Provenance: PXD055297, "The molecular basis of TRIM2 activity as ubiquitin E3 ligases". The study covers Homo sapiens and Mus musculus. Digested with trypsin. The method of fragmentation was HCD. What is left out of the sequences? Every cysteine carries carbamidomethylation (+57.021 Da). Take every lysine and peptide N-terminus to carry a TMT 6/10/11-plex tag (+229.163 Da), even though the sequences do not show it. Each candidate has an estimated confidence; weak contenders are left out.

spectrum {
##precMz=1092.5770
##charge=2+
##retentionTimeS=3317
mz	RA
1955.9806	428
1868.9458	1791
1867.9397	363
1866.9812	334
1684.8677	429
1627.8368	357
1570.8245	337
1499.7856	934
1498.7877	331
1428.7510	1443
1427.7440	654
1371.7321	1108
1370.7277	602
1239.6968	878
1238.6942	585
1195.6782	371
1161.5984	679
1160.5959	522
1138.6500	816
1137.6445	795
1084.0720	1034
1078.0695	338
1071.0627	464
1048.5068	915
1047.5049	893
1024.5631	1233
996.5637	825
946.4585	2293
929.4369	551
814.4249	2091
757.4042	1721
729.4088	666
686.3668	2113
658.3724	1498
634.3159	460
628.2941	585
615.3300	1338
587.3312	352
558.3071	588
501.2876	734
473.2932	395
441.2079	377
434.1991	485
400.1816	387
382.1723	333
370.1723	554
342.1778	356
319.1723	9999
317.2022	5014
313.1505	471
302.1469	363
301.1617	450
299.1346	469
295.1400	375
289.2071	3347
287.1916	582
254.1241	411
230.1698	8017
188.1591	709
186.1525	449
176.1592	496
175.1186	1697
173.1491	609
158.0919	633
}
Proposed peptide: SPSGGAAGPLLTPSQSLDGSR [0.99]
Modifications: only the fixed ones
Molecular formula: C89[13C]4H155N26[15N]O33
Monoisotopic mass: 2183.1385 Da
Backbone bonds with an ion: 14 of 20
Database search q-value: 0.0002
Matched peaks:
ion	m/z
y1	175.1186
y3	319.1723
y4	434.1991
y6	634.3159
y9	946.4585
y10	1047.5049
y11	1160.5959
y13	1370.7277
y14	1427.7440
y15	1498.7877
y20	1867.9397
b1	317.2022
b3	501.2876
b4	558.3071
b5	615.3300
b6	686.3668
b7	757.4042
b8	814.4249
b10	1024.5631
b11	1137.6445
b12	1238.6942
y1-NH3	158.0919
y3-H2O	301.1617
y3-NH3	302.1469
y9-NH3	929.4369
a1	289.2071
a3	473.2932
a5	587.3312
a6	658.3724
a7	729.4088
a10	996.5637
prec-NH3^2	1084.0720
int PSQ-H2O	295.1400
int PSGG	299.1346
int PSQ	313.1505
int PSGGA	370.1723
int PSQS	400.1816
int PSGGAA	441.2079
int PSQSLD	628.2941
intact tag	230.1698
y10 isotope	1048.5068
b11 isotope	1138.6500
y11 isotope	1161.5984
b12 isotope	1239.6968